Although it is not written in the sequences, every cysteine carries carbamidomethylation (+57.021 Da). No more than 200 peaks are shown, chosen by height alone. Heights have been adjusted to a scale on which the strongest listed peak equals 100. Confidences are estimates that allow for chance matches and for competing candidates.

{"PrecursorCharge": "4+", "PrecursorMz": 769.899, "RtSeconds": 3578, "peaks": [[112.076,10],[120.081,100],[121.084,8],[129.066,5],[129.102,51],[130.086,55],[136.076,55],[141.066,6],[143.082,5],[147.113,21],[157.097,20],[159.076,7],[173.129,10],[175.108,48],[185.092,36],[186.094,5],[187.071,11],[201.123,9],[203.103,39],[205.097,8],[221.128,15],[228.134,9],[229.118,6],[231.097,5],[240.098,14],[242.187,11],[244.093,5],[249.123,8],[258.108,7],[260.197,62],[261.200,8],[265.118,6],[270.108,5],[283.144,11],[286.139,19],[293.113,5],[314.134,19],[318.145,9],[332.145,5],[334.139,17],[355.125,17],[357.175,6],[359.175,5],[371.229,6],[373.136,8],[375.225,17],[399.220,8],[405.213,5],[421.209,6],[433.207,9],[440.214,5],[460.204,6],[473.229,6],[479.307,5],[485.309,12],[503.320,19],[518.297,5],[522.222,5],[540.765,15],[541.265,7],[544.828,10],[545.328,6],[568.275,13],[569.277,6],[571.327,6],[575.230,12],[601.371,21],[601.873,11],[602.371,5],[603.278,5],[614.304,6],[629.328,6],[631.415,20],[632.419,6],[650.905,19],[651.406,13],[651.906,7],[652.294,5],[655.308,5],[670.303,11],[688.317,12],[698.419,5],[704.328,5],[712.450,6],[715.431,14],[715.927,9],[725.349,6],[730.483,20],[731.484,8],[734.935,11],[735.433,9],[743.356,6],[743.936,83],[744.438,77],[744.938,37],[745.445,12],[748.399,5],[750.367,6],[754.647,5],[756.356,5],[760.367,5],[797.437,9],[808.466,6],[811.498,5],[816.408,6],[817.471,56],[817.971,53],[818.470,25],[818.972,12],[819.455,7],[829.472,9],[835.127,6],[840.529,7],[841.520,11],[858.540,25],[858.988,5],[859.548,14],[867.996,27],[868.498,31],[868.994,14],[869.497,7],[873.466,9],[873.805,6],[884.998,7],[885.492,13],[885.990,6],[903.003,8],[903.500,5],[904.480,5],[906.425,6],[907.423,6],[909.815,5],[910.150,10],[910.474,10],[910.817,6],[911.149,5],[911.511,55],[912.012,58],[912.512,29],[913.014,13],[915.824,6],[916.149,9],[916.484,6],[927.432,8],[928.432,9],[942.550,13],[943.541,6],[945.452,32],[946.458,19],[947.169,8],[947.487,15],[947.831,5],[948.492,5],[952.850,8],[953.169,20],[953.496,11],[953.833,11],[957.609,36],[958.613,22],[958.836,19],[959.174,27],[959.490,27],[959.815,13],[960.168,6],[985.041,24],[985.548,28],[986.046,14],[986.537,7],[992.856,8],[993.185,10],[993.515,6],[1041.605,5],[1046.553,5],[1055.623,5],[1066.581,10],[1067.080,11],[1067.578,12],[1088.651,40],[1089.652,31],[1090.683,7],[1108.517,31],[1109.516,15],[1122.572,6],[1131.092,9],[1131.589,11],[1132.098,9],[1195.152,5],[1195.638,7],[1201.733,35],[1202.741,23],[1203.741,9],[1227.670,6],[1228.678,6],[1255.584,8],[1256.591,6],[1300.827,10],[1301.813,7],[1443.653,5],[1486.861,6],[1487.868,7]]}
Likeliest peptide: TTEQDLKEYFSTFGEVLMVQVKKDLK
Probability: 90%
Calculated mass: 3075.5838 Da
Bonds covered: 24 of 25
Source protein: TAR DNA-binding protein 43 (TARDBP, Q13148)
Precursor neutral mass: 3075.567 Da
Matched peaks: 120.081 -> immonium F; 743.936 -> y13++; 744.438 -> y13++ 13C; 260.197 -> y2; 912.012 -> y16++ 13C; 817.471 -> y14++; 130.086 -> y1-NH3; 911.511 -> y16++; 136.076 -> immonium Y; 817.971 -> y14++ 13C; 129.102 -> y1-H2O; 175.108 -> a2; 1088.651 -> y9; 203.103 -> b2; 744.938 -> y13++ 13C2; 185.092 -> b2-H2O; 957.609 -> y8; 1201.733 -> y10; 945.452 -> b8; 1108.517 -> b9; 868.498 -> y15++ 13C; 1089.652 -> y9 13C; 912.512 -> y16++ 13C2; 985.548 -> y17++ 13C; 867.996 -> y15++; 959.174 -> y24+++ 13C; 818.470 -> y14++ 13C2; 858.540 -> y7; 985.041 -> y17++; 1202.741 -> y10 13C; 958.613 -> y8 13C; 601.371 -> y10++; 147.113 -> y1; 730.483 -> y6; 631.415 -> y5; 503.320 -> y4; 958.836 -> y24+++; 650.905 -> y11++; 946.458 -> b8 13C; 286.139 -> int(GEV); 314.134 -> b3-H2O; 334.139 -> int(FGE); 375.225 -> y3; 355.125 -> int(EQD-H2O); 1109.516 -> b9 13C; 221.128 -> int(TF-CO); 715.431 -> y12++; 986.046 -> y17++ 13C2; 868.994 -> y15++ 13C2; 240.098 -> int(EQ-H2O); 859.548 -> y7 13C; 651.406 -> y11++ 13C; 913.014 -> y16++ 13C3; 568.275 -> int(KEYF); 1067.578 -> y18++ 13C2; 688.317 -> b6; 818.972 -> y14++ 13C3; 485.309 -> y4-H2O; 575.230 -> b5; 745.445 -> y13++ 13C3; 734.935 -> y13-H2O++; 1067.080 -> y18++ 13C; 841.520 -> y7-NH3; 601.873 -> y10++ 13C; 1131.589 -> y19++ 13C; 187.071 -> int(GE); 242.187 -> y2-H2O; 670.303 -> b6-H2O; 544.828 -> y9++; 1066.581 -> y18++; 201.123 -> int(DL-CO); 715.927 -> y12++ 13C; 228.134 -> int(VQ); 1131.092 -> y19++; 1132.098 -> y19++ 13C2; 433.207 -> int(FGEV); 735.433 -> y13-H2O++ 13C; 928.432 -> b8-NH3; 1203.741 -> y10 13C2; 1255.584 -> b10; 373.136 -> int(EQD); 121.084 -> immonium F 13C; 261.200 -> y2 13C; 731.484 -> y6 13C; 249.123 -> int(TF); 205.097 -> int(FG); 903.003 -> y16-NH3++; 258.108 -> int(EQ); 869.497 -> y15++ 13C3; 159.076 -> int(GE-CO); 1487.868 -> y13 13C; 651.906 -> y11++ 13C2; 840.529 -> y7-H2O; 229.118 -> int(DL); 460.204 -> b4; 1486.861 -> y13; 545.328 -> y9++ 13C; 569.277 -> int(KEYF) 13C; 371.229 -> int(LKE); 1256.591 -> b10 13C; 808.466 -> y14-H2O++; 632.419 -> y5 13C; 816.408 -> b7; 421.209 -> int(KEY); 473.229 -> b8++; 915.824 -> y23+++; 265.118 -> int(EY-CO); 357.175 -> int(QDL); 1195.152 -> y20++; 293.113 -> int(EY); 332.145 -> b3; 244.093 -> int(QD); 479.307 -> y8++; 602.371 -> y10++ 13C2; 231.097 -> int(TE); 903.500 -> y16-NH3++ 13C; 359.175 -> int(MVQ); 186.094 -> b2-H2O 13C; 1443.653 -> b12; 858.988 -> y15-H2O++

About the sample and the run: Sampled organism(s): Homo sapiens. Enzymatic digestion was performed using trypsin. The data were collected using HCD fragmentation.